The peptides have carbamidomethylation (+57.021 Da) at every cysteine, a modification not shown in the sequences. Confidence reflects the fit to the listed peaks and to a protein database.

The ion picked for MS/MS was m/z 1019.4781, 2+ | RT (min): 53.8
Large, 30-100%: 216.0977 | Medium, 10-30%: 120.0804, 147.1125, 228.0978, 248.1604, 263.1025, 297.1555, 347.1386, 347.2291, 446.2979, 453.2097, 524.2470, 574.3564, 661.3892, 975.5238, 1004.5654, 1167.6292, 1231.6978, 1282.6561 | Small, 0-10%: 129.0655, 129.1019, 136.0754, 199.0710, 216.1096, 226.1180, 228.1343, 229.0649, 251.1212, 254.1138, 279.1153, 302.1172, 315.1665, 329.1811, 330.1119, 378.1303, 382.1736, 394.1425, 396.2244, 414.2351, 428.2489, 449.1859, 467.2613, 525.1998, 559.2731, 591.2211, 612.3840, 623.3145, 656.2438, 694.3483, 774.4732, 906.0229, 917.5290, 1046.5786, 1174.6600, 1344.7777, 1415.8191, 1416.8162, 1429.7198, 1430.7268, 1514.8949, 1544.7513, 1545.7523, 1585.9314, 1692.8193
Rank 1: TNMFDFDYSE(me)LSGAVVTK
Chance of being right: 90%
Runners-up: none in contention
Modifications: methylation on E10
Monoisotopic mass: 2036.9401 Da
Precursor mass error: +0.8 ppm
Backbone bonds with an ion: 15 of 17
Source protein: SusC/RagA family protein (CUB97_06180, A0A2M8M9J5)
Protein positions: 600-617
Order not shown by the fragments: T1-N2, G13-A14
Fragment assignments:
216.0977 → b2
661.3892 → y7
347.1386 → b3
248.1604 → y2
347.2291 → y3
1004.5654 → y10
1282.6561 → y12
1167.6292 → y11
446.2979 → y4
120.0804 → imm. F
263.1025 → int. FD
574.3564 → y6
147.1125 → y1
1545.7523 → y14 M+1
774.4732 → y8
251.1212 → int. MF-CO
1544.7513 → y14
330.1119 → b3-NH3
129.1019 → y1-H2O
315.1665 → int. SGAV
1430.7268 → y13 M+1
394.1425 → int. MFD
129.0655 → int. GA
228.1343 → int. GAV
378.1303 → int. DFD
136.0754 → imm. Y
525.1998 → int. FDFD
917.5290 → y9
591.2211 → b5-H2O
279.1153 → int. MF
1429.7198 → y13
199.0710 → b2-NH3
329.1811 → int. LSGA

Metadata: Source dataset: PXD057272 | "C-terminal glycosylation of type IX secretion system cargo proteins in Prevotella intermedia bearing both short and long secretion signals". Species of origin: Prevotella intermedia ATCC 25611 = DSM 20706. Conditions of this sample: strain: ATCC 25611; medium: brain-heart infusion and tryptic soy broth with hemin, vitamin K and cysteine; time: 24 h growth. Proteolysis: trypsin. Spectra from Orbitrap Fusion Lumos.